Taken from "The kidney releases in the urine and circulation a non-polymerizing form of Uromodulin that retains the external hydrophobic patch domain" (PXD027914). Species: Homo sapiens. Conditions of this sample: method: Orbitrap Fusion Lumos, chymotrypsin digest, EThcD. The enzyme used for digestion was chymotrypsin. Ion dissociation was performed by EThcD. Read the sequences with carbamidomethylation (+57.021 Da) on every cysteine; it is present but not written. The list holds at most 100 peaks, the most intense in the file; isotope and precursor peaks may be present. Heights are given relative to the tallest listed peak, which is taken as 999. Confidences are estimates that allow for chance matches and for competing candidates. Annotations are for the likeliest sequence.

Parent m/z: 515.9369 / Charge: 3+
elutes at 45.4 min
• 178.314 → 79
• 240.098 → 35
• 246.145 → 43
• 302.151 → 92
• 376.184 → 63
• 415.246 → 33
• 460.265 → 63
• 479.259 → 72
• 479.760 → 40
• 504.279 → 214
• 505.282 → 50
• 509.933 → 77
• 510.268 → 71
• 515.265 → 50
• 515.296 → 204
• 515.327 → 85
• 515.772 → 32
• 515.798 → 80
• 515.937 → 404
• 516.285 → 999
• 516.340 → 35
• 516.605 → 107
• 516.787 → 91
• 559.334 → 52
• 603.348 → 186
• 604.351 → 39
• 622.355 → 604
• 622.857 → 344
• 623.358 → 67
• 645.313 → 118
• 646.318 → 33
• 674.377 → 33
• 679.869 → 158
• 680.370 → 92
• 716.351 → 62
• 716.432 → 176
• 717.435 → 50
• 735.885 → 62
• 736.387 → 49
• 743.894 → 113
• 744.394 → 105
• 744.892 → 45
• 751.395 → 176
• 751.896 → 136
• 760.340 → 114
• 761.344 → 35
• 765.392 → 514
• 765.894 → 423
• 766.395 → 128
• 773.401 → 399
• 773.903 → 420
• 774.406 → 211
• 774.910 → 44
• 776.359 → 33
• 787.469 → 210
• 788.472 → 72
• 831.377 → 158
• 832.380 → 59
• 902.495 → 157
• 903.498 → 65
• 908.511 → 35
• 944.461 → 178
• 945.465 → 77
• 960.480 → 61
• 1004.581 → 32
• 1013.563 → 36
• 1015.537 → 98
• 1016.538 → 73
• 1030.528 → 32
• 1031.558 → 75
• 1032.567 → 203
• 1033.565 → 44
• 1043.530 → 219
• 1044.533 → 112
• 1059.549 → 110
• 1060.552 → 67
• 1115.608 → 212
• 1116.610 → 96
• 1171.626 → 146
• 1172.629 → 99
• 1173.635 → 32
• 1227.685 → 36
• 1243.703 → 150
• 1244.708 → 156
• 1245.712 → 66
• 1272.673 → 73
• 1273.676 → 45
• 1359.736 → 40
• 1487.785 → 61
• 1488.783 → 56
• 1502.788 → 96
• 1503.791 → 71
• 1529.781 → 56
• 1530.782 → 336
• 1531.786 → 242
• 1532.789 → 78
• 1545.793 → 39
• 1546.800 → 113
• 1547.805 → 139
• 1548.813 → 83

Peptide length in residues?
13 amino acid residues.

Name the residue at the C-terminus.
Tryptophan (W).

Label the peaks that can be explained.
- y6, 776.359
- y8, 960.480
- y9, 1059.549
- z5, 645.313
- z7, 831.377
- z8, 944.461
- z9, 1043.530
- z10, 1171.626
- z11, 1272.673
- c3, 376.184
- c4, 504.279
- c5, 603.348
- c6, 716.432
- c7, 787.469
- c8, 902.495
- c10, 1115.608
- c11, 1243.703
- c11++, 622.355
- c12++, 679.869
- z5+H, 646.318
- z6+H, 761.344
- z7+H, 832.380
- z8+H, 945.465
- z9+H, 1044.533
- z10+H, 1172.629
- z11+H, 1273.676
- b2-H2O, 240.098
- c9-H, 1015.537
- p-H2O+++, 509.933
- p+++, 515.937
- p++, 773.401
- p, 1545.793
- c4 isotope, 505.282
- p-H2O+++ isotope, 510.268
- c5 isotope, 604.351
- c11++ isotope, 622.857
- c11++ 2nd isotope, 623.358
- c12++ isotope, 680.370
- c6 isotope, 717.435
- p++ isotope, 773.903
- p++ 2nd isotope, 774.406
- p++ 3rd isotope, 774.910
- c7 isotope, 788.472
- c8 isotope, 903.498
- c9-H isotope, 1016.538
- y9 isotope, 1060.552
- c10 isotope, 1116.610
- z10+H isotope, 1173.635
- c11 isotope, 1244.708
- c11 2nd isotope, 1245.712

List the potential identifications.
EQTKVIADNVKDW (high)

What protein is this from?
Triosephosphate isomerase (TPI1, P60174), residues 146 to 158.

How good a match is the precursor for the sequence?
That is an error of +3.5 ppm, since the calculated m/z is 515.9351.